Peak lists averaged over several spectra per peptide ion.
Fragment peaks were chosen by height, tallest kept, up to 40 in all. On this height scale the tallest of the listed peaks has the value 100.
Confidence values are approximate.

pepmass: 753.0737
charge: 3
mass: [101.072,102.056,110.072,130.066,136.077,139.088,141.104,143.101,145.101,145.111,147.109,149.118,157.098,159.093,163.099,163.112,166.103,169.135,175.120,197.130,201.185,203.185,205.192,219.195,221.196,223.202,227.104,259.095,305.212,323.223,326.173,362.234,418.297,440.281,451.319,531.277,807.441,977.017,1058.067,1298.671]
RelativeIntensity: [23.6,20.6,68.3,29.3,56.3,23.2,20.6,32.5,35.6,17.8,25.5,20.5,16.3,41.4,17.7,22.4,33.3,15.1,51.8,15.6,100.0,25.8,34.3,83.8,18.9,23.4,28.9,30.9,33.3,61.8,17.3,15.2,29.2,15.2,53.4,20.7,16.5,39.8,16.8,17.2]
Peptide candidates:
- (itraq8)-GLAQERPLEEWLPVC(cam)R (90%)
Mods: an iTRAQ 8-plex tag on the N-terminus and carbamidomethylation on C15
Chemical formula: C93[13C]7H161N28[15N]O28S
Monoisotopic mass: 2256.1992 Da
Explained intensity: 19%
Cleavages seen: 5 of 15
Source protein: RecBCD enzyme subunit RecC (recC, P07648)
Location: 577-592
Species: Escherichia coli
Interpreted peaks: 101.072 is Imm-Q; 102.056 is Imm-E; 159.093 is Imm-W; 175.120 is y1; 305.212 is whole tag; 362.234 is b1; 531.277 is y4; 807.441 is b11^2+; 1298.671 is y10

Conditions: The biological source of the sample is Escherichia coli. Peptides were fragmented with HCD.